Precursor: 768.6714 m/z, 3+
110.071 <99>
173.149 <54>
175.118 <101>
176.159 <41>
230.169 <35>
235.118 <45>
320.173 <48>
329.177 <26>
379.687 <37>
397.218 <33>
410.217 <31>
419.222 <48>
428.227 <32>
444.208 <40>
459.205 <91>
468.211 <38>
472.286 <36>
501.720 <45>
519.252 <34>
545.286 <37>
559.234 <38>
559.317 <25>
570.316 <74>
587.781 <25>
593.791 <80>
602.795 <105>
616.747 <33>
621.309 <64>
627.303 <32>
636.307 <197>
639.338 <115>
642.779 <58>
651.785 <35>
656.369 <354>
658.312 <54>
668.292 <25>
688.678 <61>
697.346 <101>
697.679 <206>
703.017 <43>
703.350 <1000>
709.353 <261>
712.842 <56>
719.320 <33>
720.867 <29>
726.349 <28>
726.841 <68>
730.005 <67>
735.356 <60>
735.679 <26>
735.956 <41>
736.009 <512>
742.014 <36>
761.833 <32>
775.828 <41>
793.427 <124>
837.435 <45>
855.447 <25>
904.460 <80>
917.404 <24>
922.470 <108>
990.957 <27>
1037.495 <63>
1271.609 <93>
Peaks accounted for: 736.009 [precursor-H3PO4+++]; 656.369 [y6]; 636.307 [y11++]; 793.427 [y7]; 639.338 [y6-NH3]; 922.470 [y8]; 175.118 [y1]; 110.071 [Imm-H]; 1271.609 [y11]; 904.460 [y8-H2O]; 570.316 [b3-H3PO4]; 1037.495 [y9]; 642.779 [b9-H3PO4++]; 320.173 [y6-NH3++]; 235.118 [internal-PH]; 775.828 [b11-H3PO4++]; 468.211 [b6-H3PO4++]; 472.286 [y4]; 230.169 [intact tag]; 519.252 [y9++]; 397.218 [y7++]; 627.303 [y11-H2O++]; 726.349 [y13-H3PO4++]; 329.177 [b4-H3PO4++]; 587.781 [y10++]; 559.317 [y5]; 668.292 [b3]
Leading candidate: (tmt)-S(ph)RDSPT(ph)PHDEHPSPLSR
Posterior probability: 70%
Not ruled out: (tmt)-S(ph)RDS(ph)PTPHDEHPSPLSR (confidence 25%)
From protein: Zinc finger, C3HC-type containing 1 (zc3hc1, Q08BA2)
Protein positions: 344-360
Species: Danio rerio

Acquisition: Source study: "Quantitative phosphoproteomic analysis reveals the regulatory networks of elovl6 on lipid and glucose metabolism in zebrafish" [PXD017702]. The sample comes from Danio rerio. Experimental condition: material: liver; extract: IMAC phosphopeptide enrichment; tmt mix: wild type and elovl6 knockout livers. The proteins were cleaved with trypsin. MS2 spectra: HCD, acquired on Q Exactive Plus.